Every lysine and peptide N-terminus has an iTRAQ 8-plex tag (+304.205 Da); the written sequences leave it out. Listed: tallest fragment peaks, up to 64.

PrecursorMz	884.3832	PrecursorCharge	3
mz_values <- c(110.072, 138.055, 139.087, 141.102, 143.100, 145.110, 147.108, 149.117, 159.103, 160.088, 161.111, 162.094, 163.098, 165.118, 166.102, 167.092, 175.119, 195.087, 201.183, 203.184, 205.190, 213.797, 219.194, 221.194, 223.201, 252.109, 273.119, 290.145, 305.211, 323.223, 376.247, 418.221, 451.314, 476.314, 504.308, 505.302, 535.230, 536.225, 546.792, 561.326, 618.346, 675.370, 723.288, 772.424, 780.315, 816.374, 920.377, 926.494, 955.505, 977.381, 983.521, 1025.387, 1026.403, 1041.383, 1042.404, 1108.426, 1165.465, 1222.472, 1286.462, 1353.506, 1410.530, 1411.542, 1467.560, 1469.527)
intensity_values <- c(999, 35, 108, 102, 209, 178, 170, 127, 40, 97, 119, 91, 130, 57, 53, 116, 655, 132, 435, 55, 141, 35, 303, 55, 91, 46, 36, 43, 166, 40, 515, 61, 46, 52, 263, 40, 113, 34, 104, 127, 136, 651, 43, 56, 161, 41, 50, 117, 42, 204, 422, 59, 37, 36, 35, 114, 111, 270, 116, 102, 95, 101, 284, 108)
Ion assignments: 175.119 = y1 | 290.145 = y2 | 535.230 = y5 | 723.288 = y7 | 780.315 = y8 | 1025.387 = y11 | 1286.462 = y14 | 376.247 = b1 | 504.308 = b2 | 561.326 = b3 | 618.346 = b4 | 675.370 = b5 | 772.424 = b6 | 926.494 = b8 | 983.521 = b9 | 273.119 = y2-NH3 | 1108.426 = y12-CH4SO | 1222.472 = y14-CH4SO | 1353.506 = y15-CH4SO | 1410.530 = y16-CH4SO | 1467.560 = y17-CH4SO | 476.314 = a2 | 167.092 = internal GH-CO | 195.087 = internal GH | 252.109 = internal GGH | 110.072 = immonium H | 305.211 = cleaved tag | 1411.542 = y16-CH4SO M+1
Top candidate: AQGGGPPGGHGGMGGM[Oxidation]GGMGGMGGMDR
Confidence: 0.80
Also possible: AQGGGPPGGHGGMGGMGGM[Oxidation]GGMGGMDR, probability 0.15
The peaks do not settle the modification site.
Taxon: Acanthochromis polyacanthus

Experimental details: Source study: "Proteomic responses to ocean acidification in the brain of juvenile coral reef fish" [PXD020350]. This sample is of Acanthochromis polyacanthus origin. Conditions of this sample: material: whole brain; time: juvenile, 5 weeks old; extract: protein, tryptic peptides, SCX fractionated; mixed channels: control and elevated CO2 (short-term, long-term, inter-generational) for sensitive and tolerant parental phenotypes. The peptides result from digestion with trypsin. Recorded on Q Exactive HF.